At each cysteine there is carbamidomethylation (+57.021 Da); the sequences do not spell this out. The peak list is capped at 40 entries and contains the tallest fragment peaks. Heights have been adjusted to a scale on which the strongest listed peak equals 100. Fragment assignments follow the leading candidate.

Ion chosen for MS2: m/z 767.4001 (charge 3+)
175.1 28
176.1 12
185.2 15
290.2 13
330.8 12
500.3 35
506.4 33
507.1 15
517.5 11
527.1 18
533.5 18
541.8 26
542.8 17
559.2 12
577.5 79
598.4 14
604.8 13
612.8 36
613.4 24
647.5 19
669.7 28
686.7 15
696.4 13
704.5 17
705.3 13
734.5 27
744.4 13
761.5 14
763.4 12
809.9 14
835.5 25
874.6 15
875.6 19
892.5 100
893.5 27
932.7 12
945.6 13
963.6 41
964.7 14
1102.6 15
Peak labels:
175.1 y1
290.2 y2
500.3 y4
506.4 b9++
541.8 b10++
577.5 b11++
612.8 b12++
647.5 y5
669.7 b13++
734.5 y6
744.4 b6
761.5 parent-H2O+++
835.5 y7
874.6 y8-H2O
875.6 y8-NH3
892.5 y8
893.5 y8 M+1
945.6 y9-H2O
963.6 y9
964.7 y9 M+1
Candidate: ARLNECPLGAAALAGTSFPIDR
How sure: secure, 99%
Monoisotopic mass: 2299.1743 Da; Bond coverage: 13 of 21; Protein: Argininosuccinate lyase (argH, A9W714); Position in protein: 189-210; Organism: Methylorubrum extorquens

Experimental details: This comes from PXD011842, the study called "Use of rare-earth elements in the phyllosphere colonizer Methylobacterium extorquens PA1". Species of origin: Methylorubrum extorquens PA1. Proteolysis was carried out with trypsin. Recorded with HCD fragmentation (instrument: Orbitrap Fusion). Fragment masses are of low resolution, good to about 0.5 m/z.